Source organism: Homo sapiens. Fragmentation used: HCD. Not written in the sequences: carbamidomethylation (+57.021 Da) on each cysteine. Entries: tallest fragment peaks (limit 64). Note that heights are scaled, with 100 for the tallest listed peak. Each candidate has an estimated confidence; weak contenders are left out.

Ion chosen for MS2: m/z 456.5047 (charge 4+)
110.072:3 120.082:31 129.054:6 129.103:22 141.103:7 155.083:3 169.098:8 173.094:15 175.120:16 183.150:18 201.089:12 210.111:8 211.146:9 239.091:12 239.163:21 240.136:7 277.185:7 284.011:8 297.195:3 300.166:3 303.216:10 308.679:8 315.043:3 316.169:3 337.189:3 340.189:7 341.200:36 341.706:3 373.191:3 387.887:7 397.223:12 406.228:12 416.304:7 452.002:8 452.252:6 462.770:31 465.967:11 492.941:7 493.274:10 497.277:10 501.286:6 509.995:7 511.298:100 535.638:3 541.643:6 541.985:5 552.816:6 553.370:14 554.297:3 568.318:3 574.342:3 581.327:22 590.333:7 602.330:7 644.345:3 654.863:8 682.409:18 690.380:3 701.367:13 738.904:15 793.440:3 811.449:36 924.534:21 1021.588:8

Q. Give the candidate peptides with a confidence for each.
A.
- AEKPAFGTPLEEHLKR, almost certain

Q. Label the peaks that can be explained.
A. 511.30 = y8++, 341.20 = y8+++, 811.45 = y6+, 462.77 = y7++, 120.08 = imm(F), 581.33 = y10-H2O++, 924.53 = y7+, 183.15 = internal PL-CO, 682.41 = y5+, 175.12 = y1+, 173.09 = a2+, 738.90 = y13-H2O++, 701.37 = b7+, 397.22 = y6-H2O++, 406.23 = y6++, 201.09 = b2+, 303.22 = y2+, 497.28 = b5+, 211.15 = internal PL, 169.10 = internal PA, 452.00 = precursor-H2O++++, 1021.59 = y8+, 654.86 = y11-H2O++, 240.14 = b5-H2O++, 277.19 = y4++, 590.33 = y10++, 340.19 = internal PLE, 141.10 = internal PA-CO, 416.30 = y3+, 552.82 = y9-H2O++, 541.64 = y14+++, 452.25 = precursor-NH3++++, 341.71 = y5++, 297.20 = internal KPA, 644.35 = b6+, 793.44 = y6-H2O+, 316.17 = internal PAF, 373.19 = internal PAFG, 690.38 = y12-H2O++, 110.07 = imm(H)

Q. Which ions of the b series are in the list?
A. b2, b5, b6 and b7.

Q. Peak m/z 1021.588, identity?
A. At m/z 1021.588 the ion is y8+, which denotes the last 8 residues (PLEEHLKR), charge 1+.

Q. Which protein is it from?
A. Rho GTPase-activating protein 17 (ARHGAP17, Q68EM7), residues 245 to 260.

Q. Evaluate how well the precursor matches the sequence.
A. Calculated m/z 456.5007 implies an error of +8.7 ppm.